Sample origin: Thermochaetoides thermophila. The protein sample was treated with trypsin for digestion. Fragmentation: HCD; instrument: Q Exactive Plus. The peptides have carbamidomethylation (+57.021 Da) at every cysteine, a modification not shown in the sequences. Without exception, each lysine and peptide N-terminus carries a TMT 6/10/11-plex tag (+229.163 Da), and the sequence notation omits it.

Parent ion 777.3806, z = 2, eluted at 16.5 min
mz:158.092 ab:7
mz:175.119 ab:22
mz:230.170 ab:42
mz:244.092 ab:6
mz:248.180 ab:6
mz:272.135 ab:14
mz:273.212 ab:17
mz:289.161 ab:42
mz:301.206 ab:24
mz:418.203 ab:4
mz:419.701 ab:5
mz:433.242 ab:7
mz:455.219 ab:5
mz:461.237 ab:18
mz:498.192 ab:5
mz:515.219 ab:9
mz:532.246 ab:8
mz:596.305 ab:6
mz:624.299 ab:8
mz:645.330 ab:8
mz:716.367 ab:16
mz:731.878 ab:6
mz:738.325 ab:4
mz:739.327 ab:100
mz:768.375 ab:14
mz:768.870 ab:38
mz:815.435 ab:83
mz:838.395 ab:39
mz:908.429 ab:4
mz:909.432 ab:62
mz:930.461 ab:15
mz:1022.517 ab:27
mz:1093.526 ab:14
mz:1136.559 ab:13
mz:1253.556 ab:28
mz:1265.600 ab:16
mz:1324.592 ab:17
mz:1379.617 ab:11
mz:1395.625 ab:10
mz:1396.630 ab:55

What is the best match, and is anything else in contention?
ACYDVALNENR - 0.99

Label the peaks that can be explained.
[(158.092, "y1-NH3"), (175.119, "y1"), (230.170, "intact tag"), (244.092, "int(NE)"), (272.135, "y2-NH3"), (273.212, "a1"), (289.161, "y2"), (301.206, "b1"), (418.203, "y3"), (433.242, "a2"), (461.237, "b2"), (515.219, "y4-NH3"), (532.246, "y4"), (596.305, "a3"), (624.299, "b3"), (645.330, "y5"), (716.367, "y6"), (739.327, "b4"), (768.375, "p-H2O²⁺"), (768.870, "p-NH3²⁺"), (815.435, "y7"), (838.395, "b5"), (909.432, "b6"), (930.461, "y8"), (1022.517, "b7"), (1093.526, "y9"), (1136.559, "b8"), (1253.556, "y10"), (1265.600, "b9")]

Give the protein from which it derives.
Importin N-terminal domain-containing protein (CTHT_0036850, G0S7M4, Chaetomium thermophilum), residues 175 to 185.